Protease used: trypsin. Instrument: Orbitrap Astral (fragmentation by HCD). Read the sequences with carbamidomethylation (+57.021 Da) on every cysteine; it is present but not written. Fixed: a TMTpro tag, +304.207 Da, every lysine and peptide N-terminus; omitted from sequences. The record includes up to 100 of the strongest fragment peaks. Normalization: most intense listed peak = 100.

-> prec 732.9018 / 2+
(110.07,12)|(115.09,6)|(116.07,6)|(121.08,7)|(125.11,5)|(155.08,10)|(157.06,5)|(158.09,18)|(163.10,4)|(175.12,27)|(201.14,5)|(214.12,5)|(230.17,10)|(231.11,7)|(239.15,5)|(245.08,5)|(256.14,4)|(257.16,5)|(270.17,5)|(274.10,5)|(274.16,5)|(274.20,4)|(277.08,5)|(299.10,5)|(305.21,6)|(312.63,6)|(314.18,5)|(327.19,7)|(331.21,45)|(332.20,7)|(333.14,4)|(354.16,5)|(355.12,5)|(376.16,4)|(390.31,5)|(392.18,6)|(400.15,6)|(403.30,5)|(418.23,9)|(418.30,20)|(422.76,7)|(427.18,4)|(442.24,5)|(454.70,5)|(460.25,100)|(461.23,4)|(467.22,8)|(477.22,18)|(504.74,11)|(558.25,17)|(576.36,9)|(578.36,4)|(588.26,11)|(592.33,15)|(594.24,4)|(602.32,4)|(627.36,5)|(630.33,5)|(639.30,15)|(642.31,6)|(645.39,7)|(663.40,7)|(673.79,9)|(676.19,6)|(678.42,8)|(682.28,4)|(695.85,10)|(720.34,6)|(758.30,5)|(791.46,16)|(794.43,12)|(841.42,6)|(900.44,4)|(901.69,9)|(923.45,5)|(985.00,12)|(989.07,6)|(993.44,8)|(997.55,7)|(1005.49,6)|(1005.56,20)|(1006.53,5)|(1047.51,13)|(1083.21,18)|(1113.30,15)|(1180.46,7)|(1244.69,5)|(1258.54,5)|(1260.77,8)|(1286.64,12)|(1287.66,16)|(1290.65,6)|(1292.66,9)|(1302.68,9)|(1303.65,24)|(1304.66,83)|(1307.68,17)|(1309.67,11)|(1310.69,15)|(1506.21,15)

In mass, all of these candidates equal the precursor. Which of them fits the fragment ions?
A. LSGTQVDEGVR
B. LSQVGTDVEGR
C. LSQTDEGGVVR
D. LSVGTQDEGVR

LSGTQVDEGVR (A).

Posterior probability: 99%
What each peak is:
460.25 y4
331.21 y3
175.12 y1
1005.56 b7
418.30 b1
158.09 y1-NH3
558.25 y5-NH3
791.46 b5
1047.51 y10
645.39 b4-H2O
663.40 b4
305.21 tag ion
257.16 y2-NH3
442.24 y4-H2O
314.18 y3-NH3
390.31 a1